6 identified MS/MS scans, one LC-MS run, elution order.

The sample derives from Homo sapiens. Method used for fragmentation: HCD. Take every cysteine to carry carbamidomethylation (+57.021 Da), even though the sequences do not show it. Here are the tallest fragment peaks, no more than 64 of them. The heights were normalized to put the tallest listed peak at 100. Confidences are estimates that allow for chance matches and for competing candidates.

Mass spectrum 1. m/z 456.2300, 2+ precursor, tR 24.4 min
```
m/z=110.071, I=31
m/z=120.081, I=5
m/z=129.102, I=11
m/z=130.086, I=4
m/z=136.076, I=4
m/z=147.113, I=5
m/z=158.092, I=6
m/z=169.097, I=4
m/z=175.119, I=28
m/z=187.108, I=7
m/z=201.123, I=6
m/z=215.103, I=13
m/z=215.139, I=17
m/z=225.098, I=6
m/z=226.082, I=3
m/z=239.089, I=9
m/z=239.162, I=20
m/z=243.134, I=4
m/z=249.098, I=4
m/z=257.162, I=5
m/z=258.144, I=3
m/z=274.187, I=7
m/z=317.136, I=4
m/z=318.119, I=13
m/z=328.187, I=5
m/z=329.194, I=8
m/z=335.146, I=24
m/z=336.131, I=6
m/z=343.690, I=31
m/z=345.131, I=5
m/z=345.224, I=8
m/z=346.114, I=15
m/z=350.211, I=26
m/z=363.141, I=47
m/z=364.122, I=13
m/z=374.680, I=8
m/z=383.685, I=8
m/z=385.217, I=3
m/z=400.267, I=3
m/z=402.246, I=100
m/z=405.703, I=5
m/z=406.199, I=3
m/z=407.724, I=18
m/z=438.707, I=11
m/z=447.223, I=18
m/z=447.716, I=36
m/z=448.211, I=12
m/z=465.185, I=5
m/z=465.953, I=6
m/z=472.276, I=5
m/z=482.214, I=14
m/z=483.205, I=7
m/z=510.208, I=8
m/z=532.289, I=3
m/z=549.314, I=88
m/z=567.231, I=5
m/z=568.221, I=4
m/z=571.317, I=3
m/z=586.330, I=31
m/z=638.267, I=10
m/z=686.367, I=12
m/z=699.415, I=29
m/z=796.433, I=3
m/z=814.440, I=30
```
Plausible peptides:
- (-17.03)-QNHFGAVR (99%)
Mods: cyclisation to pyroglutamate on the N-terminus; Monoisotopic mass: 910.4409 Da; Cleavages seen: 6 of 7
Fragment matches:
110.07 imm(H)
120.08 imm(F)
158.09 y1-NH3+
175.12 y1+
226.08 b2+
257.16 y2-NH3+
274.19 y2+
335.15 a3+
343.69 y6++
345.13 b3-H2O+
345.22 y3+
346.11 b3-NH3+
363.14 b3+
385.22 y4-NH3+
402.25 y4+
447.22 prec-H2O++
447.72 prec-NH3++
482.21 a4+
510.21 b4+
532.29 y5-NH3+
549.31 y5+
567.23 b5+
638.27 b6+
686.37 y6+

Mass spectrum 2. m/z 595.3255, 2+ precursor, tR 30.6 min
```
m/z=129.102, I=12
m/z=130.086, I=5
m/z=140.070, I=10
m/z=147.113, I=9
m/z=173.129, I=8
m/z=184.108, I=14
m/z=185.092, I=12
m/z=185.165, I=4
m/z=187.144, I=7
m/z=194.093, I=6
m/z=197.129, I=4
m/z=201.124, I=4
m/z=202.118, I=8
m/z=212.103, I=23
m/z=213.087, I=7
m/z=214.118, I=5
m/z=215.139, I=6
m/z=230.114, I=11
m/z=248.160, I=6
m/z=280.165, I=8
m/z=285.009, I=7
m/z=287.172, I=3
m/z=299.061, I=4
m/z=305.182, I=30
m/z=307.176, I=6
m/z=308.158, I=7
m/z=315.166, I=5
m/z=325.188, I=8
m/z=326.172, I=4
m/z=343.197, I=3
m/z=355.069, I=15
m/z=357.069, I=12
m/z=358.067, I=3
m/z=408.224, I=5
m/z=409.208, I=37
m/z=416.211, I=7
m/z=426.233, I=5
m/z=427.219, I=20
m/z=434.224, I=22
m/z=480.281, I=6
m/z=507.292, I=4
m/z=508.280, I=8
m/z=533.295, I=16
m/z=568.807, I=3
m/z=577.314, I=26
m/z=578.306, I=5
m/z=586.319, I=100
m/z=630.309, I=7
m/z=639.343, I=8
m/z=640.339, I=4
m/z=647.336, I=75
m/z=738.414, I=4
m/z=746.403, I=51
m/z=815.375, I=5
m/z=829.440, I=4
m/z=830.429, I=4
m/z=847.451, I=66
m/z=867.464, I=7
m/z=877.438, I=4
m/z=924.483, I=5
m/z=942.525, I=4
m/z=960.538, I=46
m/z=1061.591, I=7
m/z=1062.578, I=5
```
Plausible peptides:
- QTLTVNVEGTK (99%)
Mods: none; Monoisotopic mass: 1188.6350 Da; Cleavages seen: 10 of 10
Fragment matches:
129.10 y1-H2O+
130.09 y1-NH3+
147.11 y1+
173.13 int TV-CO
187.14 int TL-CO
197.13 int TL-H2O
201.12 int TV
202.12 a2+
212.10 b2-H2O+
213.09 b2-NH3+
214.12 int VN
215.14 int TL
230.11 b2+
248.16 y2+
287.17 y3-H2O+
305.18 y3+
315.17 y6-H2O++
325.19 b3-H2O+
326.17 b3-NH3+
343.20 b3+
416.21 y4-H2O+
426.23 b4-H2O+
427.22 b4-NH3+
434.22 y4+
533.30 y5+
586.32 prec-H2O++
630.31 y6-NH3+
639.34 b6-H2O+
647.34 y6+
738.41 b7-H2O+
746.40 y7+
829.44 y8-H2O+
830.43 y8-NH3+
847.45 y8+
867.46 b8-H2O+
924.48 b9-H2O+
942.53 y9-H2O+
960.54 y9+
1061.59 y10+

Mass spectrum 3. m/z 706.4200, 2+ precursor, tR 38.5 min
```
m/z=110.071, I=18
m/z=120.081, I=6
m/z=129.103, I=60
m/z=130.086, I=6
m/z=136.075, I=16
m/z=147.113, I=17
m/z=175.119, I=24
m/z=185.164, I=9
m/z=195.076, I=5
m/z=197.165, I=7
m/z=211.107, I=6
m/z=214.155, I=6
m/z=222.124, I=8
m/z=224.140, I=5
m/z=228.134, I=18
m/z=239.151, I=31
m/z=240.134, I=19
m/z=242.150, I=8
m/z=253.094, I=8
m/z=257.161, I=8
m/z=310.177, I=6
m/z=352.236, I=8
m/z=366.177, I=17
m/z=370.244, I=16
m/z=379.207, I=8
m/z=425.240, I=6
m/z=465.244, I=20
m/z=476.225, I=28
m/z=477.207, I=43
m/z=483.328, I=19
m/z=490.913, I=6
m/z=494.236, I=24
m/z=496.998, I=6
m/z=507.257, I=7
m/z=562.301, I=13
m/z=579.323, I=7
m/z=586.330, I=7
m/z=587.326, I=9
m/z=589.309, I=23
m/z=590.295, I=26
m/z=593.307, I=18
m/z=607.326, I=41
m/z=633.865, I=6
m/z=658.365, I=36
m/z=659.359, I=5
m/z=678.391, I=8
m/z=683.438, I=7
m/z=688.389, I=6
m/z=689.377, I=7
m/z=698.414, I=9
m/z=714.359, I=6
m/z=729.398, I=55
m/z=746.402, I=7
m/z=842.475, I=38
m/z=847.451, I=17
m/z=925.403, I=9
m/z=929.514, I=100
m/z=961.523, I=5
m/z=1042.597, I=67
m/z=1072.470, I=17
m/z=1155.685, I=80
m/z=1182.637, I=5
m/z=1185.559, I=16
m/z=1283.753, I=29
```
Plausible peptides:
- KQLLSLAANGIQR (90%)
Mods: none; Monoisotopic mass: 1410.8307 Da; Cleavages seen: 9 of 12
Fragment matches:
175.12 y1+
214.16 int QL-CO
239.15 b2-H2O+
240.13 b2-NH3+
242.15 int QL
257.16 b2+
352.24 b3-H2O+
370.24 b3+
483.33 b4+
587.33 y5+
633.87 y12-NH3++
658.37 y6+
683.44 b6+
729.40 y7+
842.48 y8+
929.51 y9+
1042.60 y10+
1155.69 y11+
1283.75 y12+

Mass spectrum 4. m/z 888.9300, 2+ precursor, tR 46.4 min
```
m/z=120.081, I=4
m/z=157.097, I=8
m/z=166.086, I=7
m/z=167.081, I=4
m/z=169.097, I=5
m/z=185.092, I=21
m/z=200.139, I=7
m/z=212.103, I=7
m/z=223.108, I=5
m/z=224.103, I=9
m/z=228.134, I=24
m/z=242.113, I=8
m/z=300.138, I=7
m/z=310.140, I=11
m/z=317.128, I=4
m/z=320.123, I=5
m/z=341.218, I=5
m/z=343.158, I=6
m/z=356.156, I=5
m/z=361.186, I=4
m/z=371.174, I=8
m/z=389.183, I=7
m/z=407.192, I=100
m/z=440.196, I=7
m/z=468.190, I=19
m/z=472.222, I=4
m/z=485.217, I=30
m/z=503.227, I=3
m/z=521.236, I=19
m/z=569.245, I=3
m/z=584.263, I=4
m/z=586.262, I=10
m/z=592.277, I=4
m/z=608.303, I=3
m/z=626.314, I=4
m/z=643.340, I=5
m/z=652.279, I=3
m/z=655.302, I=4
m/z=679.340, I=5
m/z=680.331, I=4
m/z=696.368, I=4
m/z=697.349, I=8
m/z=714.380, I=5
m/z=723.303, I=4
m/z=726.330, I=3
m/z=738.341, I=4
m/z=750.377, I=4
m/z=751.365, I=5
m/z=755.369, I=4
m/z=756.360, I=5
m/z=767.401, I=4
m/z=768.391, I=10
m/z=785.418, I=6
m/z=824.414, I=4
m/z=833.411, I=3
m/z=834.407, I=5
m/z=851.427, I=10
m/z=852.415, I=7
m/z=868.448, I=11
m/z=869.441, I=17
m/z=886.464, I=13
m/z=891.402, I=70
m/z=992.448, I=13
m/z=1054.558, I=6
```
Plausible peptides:
- LNLSNTAATPAMANPSGF (99%)
Mods: none; Monoisotopic mass: 1775.8512 Da; Cleavages seen: 13 of 17
Fragment matches:
120.08 imm(F)
157.10 int PS-CO
166.09 y1+
167.08 int PS-H2O
169.10 int PA
185.09 int PS
200.14 a2+
212.10 int NP
223.11 y2+
224.10 int PSG-H2O
228.13 b2+
242.11 int PSG
300.14 int PAM
310.14 y3+
317.13 int MAN
341.22 b3+
356.16 int NPSG
371.17 int PAMA
389.18 y4-H2O+
407.19 y4+
485.22 int PAMAN
503.23 y5-H2O+
521.24 y5+
592.28 y6+
626.31 b6-NH3+
643.34 b6+
696.37 b7-H2O+
697.35 b7-NH3+
714.38 b7+
767.40 b8-H2O+
768.39 b8-NH3+
785.42 b8+
868.45 b9-H2O+
869.44 b9-NH3+
886.46 b9+
891.40 y9+
992.45 y10+
1054.56 b11+

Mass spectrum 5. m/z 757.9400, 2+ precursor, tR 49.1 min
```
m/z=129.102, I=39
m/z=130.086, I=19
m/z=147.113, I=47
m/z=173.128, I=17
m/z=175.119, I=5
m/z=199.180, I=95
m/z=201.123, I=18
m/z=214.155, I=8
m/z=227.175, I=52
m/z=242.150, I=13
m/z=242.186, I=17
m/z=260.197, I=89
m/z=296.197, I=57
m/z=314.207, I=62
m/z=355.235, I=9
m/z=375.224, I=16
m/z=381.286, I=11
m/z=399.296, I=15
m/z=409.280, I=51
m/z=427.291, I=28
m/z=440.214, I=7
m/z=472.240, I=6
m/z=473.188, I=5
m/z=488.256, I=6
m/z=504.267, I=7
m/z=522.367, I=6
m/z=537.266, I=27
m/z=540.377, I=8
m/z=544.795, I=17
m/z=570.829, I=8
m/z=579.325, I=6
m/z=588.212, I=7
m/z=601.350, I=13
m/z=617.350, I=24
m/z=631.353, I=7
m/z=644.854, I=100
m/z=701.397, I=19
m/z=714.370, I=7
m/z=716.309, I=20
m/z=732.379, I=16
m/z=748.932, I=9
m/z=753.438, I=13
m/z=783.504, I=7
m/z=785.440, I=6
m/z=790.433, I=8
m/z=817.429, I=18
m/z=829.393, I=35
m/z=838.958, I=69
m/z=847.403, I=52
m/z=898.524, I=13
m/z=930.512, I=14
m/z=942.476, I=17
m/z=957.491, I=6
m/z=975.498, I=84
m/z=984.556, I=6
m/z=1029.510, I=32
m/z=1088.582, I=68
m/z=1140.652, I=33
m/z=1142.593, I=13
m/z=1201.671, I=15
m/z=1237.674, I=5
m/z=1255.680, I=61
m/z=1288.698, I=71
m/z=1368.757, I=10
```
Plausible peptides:
- LISIIKDDLEDIK (99%)
Mods: none; Monoisotopic mass: 1513.8603 Da; Cleavages seen: 12 of 12
Fragment matches:
129.10 y1-H2O+
130.09 y1-NH3+
147.11 y1+
173.13 int IS-CO
199.18 a2+
201.12 int IS
227.18 b2+
242.19 y2-H2O+
260.20 y2+
296.20 b3-H2O+
314.21 b3+
375.22 y3+
399.30 a4+
409.28 b4-H2O+
427.29 b4+
472.24 int IKDD
473.19 int DDLE
488.26 y8++
504.27 y4+
522.37 b5-H2O+
540.38 b5+
544.80 y9++
570.83 b10++
617.35 y5+
644.85 y11++
701.40 y12++
714.37 y6-H2O+
732.38 y6+
748.93 prec-H2O++
783.50 b7+
829.39 y7-H2O+
847.40 y7+
898.52 b8+
957.49 y8-H2O+
975.50 y8+
1088.58 y9+
1140.65 b10+
1201.67 y10+
1237.67 b11-H2O+
1255.68 b11+
1288.70 y11+
1368.76 b12+

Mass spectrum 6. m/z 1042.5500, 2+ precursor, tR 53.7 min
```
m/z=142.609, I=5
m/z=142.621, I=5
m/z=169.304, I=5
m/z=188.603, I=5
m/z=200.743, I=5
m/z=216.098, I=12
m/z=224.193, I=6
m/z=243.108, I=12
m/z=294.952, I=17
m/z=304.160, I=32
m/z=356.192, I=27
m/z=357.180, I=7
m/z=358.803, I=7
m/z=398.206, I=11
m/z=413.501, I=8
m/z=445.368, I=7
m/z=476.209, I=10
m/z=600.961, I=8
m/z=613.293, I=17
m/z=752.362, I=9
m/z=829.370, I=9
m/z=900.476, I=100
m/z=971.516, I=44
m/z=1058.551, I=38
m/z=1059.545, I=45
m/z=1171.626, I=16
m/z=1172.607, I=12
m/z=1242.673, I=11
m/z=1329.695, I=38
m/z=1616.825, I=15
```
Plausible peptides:
- NQLINTASALSAPTLLGDER (99%)
Mods: none; Monoisotopic mass: 2083.0909 Da; Cleavages seen: 10 of 19
Fragment matches:
216.10 int NT
243.11 b2+
304.16 y2+
356.19 b3+
476.21 y4+
900.48 y8+
971.52 y9+
1058.55 y10+
1059.55 y10+ M+1
1171.63 y11+
1242.67 y12+
1329.70 y13+